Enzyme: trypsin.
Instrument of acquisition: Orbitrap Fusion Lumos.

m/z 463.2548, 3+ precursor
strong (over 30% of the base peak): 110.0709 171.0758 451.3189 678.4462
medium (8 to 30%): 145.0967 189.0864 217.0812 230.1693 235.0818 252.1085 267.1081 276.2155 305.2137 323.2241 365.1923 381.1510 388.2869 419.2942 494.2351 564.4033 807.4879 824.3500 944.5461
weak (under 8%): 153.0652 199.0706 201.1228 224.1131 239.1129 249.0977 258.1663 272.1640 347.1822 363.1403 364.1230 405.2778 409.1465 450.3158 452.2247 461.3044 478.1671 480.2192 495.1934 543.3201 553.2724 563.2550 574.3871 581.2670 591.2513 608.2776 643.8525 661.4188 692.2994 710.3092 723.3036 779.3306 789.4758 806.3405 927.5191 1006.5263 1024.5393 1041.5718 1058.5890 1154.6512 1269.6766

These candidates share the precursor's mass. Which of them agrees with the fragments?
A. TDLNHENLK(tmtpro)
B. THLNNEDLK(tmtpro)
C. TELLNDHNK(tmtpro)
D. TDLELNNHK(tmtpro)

TDLNHENLK(tmtpro), labeled A. How many b and y ions does each candidate match? 11 for A, 5 for B, 2 for C and 4 for D.

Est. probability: 99%
Peak identities: 451.3189 y1; 564.4033 y2; 678.4462 y3; 807.4879 y4; 944.5461 y5; 1058.5890 y6; 643.8525 y8(2+); 217.0812 b2; 581.2670 b5; 710.3092 b6; 824.3500 b7; 661.4188 y3-17; 789.4758 y4-18; 927.5191 y5-17; 1041.5718 y6-17; 1154.6512 y7-17; 1269.6766 y8-17; 199.0706 b2-18; 563.2550 b5-18; 692.2994 b6-18; 806.3405 b7-18; 189.0864 a2; 553.2724 a5; 224.1131 int(NH-28); 239.1129 int(HE-28); 249.0977 int(HE-18); 252.1085 int(NH); 267.1081 int(HE); 363.1403 int(NHE-18); 365.1923 int(LNH); 381.1510 int(NHE); 480.2192 int(DLNH); 494.2351 int(LNHE); 495.1934 int(NHEN); 110.0709 imm H; 305.2137 intact tag